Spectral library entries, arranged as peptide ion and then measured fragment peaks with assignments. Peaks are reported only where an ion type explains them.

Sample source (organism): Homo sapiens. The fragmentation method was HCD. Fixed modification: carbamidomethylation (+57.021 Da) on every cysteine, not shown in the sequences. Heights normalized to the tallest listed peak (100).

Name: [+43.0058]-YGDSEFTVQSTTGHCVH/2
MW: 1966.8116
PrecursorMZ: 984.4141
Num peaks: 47
120.081 14 imm(F)
133.043 10 imm(C(cam))
136.076 65 imm(Y)
156.077 93 y1
179.082 95 a1
189.087 13 ST internal
199.071 51 SE-H2O internal
203.066 14 DS internal
207.076 84 b1
217.082 53 SE internal
228.134 11 VQ internal
231.113 14 FT-H2O internal
242.077 17 GDS-H2O internal
249.124 21 FT internal
255.145 19 y2
260.087 27 GDS internal
264.098 10 b2
298.096 16 HC internal
332.109 17 DSE internal
346.140 14 SEF-H2O internal
364.151 31 SEF internal
379.125 79 b3
389.130 43 GDSE internal
397.167 18 y3-H2O
415.176 67 y3
448.146 43 b4-H2O
454.187 14 GHCV internal
456.167 17 TGHC internal
466.157 38 b4
552.237 39 y4
577.190 53 b5-H2O
595.200 31 b5
609.256 68 y5
710.303 53 y6
795.351 11 y14^2+
811.350 47 y7
825.313 16 b7-H2O
880.379 14 y8-H2O
881.382 14 y16^2+
898.385 100 y8
1008.433 32 y9-H2O
1009.417 100 y9-NH3
1026.447 43 y9
1125.511 81 y10
1226.558 96 y11
1373.633 34 y12
1374.628 35 y12 M+1
Probability: 0.99

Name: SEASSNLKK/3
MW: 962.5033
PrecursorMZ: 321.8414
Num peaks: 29
74.061 3 y1^2+
84.045 7 imm(E-H2O)
84.081 100 imm(K-NH3)
86.097 14 imm(L/I)
87.056 7 imm(N)
101.108 8 imm(K)
102.055 11 imm(E)
129.102 72 y1-H2O
130.086 14 y1-NH3
147.113 23 y1
189.087 63 a2
199.071 1 b2-H2O
217.082 29 b2
275.207 7 y2
286.182 2 y5-H2O^2+
289.114 1 SSN internal
295.187 6 y5^2+
315.167 1 SNL internal
329.699 4 y6-H2O^2+
338.703 23 y6^2+
365.217 4 y7-H2O^2+
374.222 28 y7^2+
388.293 5 y3
402.201 2 SSNL internal
429.739 15 y8-H2O^2+
502.334 6 y4
572.341 1 y5-NH3
589.366 23 y5
676.397 21 y6
Probability: 0.99

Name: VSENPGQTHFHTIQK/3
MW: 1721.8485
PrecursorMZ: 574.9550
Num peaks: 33
110.071 3 imm(H)
120.081 2 imm(F)
129.102 15 y1-H2O
130.086 5 y1-NH3
147.112 12 y1
159.112 23 a2
169.097 8 b2-H2O
187.108 26 b2
189.086 6 SE-CO internal
199.070 4 SE-H2O internal
217.082 6 SE internal
257.159 3 y2-H2O
258.142 11 y2-NH3
275.170 14 y2
283.138 5 PGQ internal
298.138 6 b3-H2O
331.122 3 SEN internal
388.253 4 y3
489.305 7 y4
598.812 7 y10^2+
626.357 7 y5
638.325 14 y11-H2O^2+
647.337 100 y11^2+
695.848 7 y12-NH3^2+
704.363 29 y12^2+
759.880 6 y13-H2O^2+
760.373 12 y13-NH3^2+
768.871 7 y13^2+
773.419 12 y6
803.391 4 y14-H2O^2+
812.396 31 y14^2+
910.484 6 y7
1011.540 5 y8
Probability: 0.99

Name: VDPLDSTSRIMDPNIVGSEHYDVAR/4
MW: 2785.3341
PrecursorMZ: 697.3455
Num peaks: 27
102.056 18 imm(E)
104.054 10 imm(M)
110.072 36 imm(H)
136.076 100 imm(Y)
175.120 21 y1
187.109 45 a2
215.104 43 b2
325.189 16 PNI internal
326.172 27 DPL internal
345.227 28 y3
380.693 21 y6^2+
460.249 13 y4
486.247 9 b9^2+
517.241 35 y9^2+
566.776 33 y10^2+
623.318 40 y5
643.822 73 y23^4+
644.070 81 y23^4+ M+1
728.868 50 y13^2+
749.702 23 y20^3+
760.378 18 y6
788.046 62 y21^3+
825.743 32 y22^3+
858.092 24 y23^3+
976.464 15 y8
1033.474 74 y9
1132.542 36 y10
Probability: 0.99